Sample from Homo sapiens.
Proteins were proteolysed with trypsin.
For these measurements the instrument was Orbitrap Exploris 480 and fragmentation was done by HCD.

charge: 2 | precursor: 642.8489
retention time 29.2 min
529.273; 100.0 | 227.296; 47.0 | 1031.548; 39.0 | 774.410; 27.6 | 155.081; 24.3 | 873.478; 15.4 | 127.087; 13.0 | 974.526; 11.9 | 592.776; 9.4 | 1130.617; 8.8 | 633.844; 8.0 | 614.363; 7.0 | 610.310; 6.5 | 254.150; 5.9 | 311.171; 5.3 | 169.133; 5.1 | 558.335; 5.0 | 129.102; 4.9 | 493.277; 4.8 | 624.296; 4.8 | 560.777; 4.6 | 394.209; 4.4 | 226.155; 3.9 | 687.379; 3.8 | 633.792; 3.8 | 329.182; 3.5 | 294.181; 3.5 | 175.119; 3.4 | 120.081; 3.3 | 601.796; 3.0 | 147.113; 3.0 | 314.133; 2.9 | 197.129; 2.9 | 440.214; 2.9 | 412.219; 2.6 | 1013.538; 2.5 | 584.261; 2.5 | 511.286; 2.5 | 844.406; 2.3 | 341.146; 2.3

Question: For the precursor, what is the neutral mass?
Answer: 1283.683 Da, calculated as (m/z − 1.00728) × 2.

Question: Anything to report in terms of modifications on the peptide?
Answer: No.

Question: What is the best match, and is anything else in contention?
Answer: GPVGTVSEAQLAR 99%

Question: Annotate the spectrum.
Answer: 1031.548 [y10], 774.410 [y7], 155.081 [b2], 873.478 [y8], 127.087 [a2], 974.526 [y9], 1130.617 [y11], 633.844 [precursor-H2O 2+], 254.150 [b3], 311.171 [b4], 169.133 [PV-CO internal], 558.335 [y5], 493.277 [b6-H2O], 394.209 [b5-H2O], 226.155 [a3], 687.379 [y6], 175.119 [y1], 197.129 [PV internal], 412.219 [b5], 1013.538 [y10-H2O], 511.286 [b6]